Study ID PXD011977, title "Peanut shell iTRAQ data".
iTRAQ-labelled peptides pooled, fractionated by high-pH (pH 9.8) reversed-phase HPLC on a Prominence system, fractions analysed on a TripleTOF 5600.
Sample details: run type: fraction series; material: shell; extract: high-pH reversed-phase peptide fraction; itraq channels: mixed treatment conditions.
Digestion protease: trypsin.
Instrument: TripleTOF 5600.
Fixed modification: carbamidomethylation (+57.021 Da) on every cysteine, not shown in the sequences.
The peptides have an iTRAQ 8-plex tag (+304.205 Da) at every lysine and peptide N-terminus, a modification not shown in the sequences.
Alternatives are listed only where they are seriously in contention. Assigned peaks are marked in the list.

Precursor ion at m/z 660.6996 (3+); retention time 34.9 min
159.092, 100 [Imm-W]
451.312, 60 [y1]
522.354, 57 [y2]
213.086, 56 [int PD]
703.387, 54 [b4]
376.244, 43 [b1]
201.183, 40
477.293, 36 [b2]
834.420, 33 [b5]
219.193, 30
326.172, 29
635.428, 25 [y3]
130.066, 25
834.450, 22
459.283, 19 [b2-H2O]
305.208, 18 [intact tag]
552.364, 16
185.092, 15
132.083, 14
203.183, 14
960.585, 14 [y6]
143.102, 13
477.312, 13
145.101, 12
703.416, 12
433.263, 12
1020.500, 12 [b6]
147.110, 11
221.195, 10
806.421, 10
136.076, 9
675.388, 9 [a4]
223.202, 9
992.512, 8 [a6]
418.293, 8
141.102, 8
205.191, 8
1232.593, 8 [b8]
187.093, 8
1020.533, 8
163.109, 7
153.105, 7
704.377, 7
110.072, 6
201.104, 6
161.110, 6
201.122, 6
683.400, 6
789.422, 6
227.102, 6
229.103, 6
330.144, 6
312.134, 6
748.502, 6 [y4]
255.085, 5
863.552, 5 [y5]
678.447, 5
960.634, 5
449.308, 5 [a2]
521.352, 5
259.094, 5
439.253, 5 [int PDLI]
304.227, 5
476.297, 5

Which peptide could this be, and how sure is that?
- ATPEMWPDLIAK, 0.99

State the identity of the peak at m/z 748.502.
Peak at m/z 748.502, assigned y4: the last 4 residues (LIAK), charge 1+.

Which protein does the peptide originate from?
Beta-galactosidase (Ahy_B03g068786, A0A445AAT1), residues 161 to 172.